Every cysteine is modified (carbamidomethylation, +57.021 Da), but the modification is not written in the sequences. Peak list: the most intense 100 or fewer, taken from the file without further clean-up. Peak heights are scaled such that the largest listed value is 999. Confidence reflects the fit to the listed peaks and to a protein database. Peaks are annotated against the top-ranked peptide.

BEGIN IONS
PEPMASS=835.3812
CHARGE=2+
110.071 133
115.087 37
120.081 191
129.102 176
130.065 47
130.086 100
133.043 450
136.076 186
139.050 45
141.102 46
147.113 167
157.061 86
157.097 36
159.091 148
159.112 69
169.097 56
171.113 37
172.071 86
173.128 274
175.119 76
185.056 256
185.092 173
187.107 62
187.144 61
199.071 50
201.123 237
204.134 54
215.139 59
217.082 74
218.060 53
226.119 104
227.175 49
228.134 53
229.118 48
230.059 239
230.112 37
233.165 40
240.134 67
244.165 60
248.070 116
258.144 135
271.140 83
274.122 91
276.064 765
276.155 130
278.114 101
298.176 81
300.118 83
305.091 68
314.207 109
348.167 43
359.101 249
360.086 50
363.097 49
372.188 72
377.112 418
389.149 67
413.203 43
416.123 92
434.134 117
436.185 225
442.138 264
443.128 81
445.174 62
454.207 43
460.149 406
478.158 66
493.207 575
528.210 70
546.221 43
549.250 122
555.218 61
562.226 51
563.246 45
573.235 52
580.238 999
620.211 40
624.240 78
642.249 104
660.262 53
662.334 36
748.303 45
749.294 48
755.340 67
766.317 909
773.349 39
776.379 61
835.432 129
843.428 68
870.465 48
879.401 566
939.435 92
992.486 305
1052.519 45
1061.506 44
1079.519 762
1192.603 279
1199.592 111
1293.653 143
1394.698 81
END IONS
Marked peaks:
y1 +K 147.113
y2 +E 276.155
y3 +C 436.185
y4 +G 493.207
y5 +S 580.238
y6 +W 766.317
y7 +L 879.401
y8 +L 992.486
y9 +S 1079.519
y10 +L 1192.603
y11 +T 1293.653
y12 +T 1394.698
b2 +CD 276.064
b3 +T 377.112
b4 +T 478.158
y1-H2O 129.102
y1-NH3 130.086
y2-H2O 258.144
y5-H2O 562.226
y6-H2O 748.303
y6-NH3 749.294
y9-H2O 1061.506
b3-H2O 359.101
b4-H2O 460.149
b5-H2O 573.235
b6-H2O 660.262
b7-H2O 773.349
a1 133.043
a2 248.070
int LS-CO 173.128
int TL-CO 187.144
int DT-H2O 199.071
int LS 201.123
int TL 215.139
int DT 217.082
int GC 218.060
int LL 227.175
int SGC 305.091
int LSL 314.207
int SGCE 434.134
imm. W 159.091
Candidate: CDTTLSLLWSGCEK
Probability: 0.99
PTMs: only the fixed ones | Calculated mass: 1668.7487 Da | Measured neutral mass: 1668.748 Da | Order not fixed by the main ion series: C1-D2

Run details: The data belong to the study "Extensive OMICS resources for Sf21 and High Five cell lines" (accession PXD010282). The study's record names Spodoptera frugiperda and Trichoplusia ni. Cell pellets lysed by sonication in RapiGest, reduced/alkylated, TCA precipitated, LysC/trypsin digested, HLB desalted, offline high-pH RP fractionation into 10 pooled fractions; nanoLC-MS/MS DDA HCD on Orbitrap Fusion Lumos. Sample details: strain: Sf21; material: cells; extract: tryptic peptides, high pH reversed-phase prefractionated; method: MaxQuant Andromeda peak list, HCD FTMS. Digest: trypsin. The peak lists were processed by MaxQuant, which moves fragments of known charge to their 1+ m/z.